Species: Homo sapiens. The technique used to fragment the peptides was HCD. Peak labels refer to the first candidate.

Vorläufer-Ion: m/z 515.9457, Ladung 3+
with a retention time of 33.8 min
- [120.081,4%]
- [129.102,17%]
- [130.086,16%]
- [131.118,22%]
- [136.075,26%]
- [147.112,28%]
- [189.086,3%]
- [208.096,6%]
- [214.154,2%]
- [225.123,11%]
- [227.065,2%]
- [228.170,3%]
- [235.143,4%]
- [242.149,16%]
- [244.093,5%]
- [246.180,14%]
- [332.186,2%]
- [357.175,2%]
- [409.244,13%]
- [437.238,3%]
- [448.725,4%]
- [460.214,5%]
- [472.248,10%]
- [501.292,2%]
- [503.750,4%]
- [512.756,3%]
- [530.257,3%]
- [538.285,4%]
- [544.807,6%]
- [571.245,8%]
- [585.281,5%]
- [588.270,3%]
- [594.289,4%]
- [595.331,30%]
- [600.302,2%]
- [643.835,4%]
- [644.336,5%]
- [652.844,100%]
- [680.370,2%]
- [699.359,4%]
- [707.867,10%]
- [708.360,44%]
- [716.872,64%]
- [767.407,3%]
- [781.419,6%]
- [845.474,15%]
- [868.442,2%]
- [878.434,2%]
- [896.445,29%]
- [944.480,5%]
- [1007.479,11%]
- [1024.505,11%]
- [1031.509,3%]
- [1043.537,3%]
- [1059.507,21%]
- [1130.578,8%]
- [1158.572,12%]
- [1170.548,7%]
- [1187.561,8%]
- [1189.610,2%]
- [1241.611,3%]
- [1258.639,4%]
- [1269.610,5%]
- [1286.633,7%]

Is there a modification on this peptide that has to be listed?
No modification to report.

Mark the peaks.
147.112 y1+ +K, 246.180 y2+ +V, 409.244 y3+ +Y, 538.285 y4+ +E, 845.474 y7+ +PPL, 501.292 y8++ +R, 544.807 y9++ +S, 595.331 y10++ +T, 652.844 y11++ +D, 716.872 y12++ +Q, 242.149 b2+ +IQ, 357.175 b3+ +D, 129.102 y1-H2O+, 130.086 y1-NH3+, 228.170 y2-H2O+, 643.835 y11-H2O++, 644.336 y11-NH3++, 707.867 y12-H2O++, 708.360 y12-NH3++, 225.123 b2-NH3+, 878.434 b8-NH3+, 214.154 a2+, 189.086 TS internal, 244.093 QD internal, 437.238 PPLE internal, 460.214 DTSR internal, 600.302 PPLEY internal, 136.075 imm Y

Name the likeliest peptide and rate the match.
IQDTSRPPLEYVK (very strong)

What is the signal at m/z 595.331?
m/z 595.331 is assigned as y10++, that is, the last 10 residues (TSRPPLEYVK), charge 2+.

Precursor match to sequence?
theoretical_mz=515.9472; error=-3.0 ppm.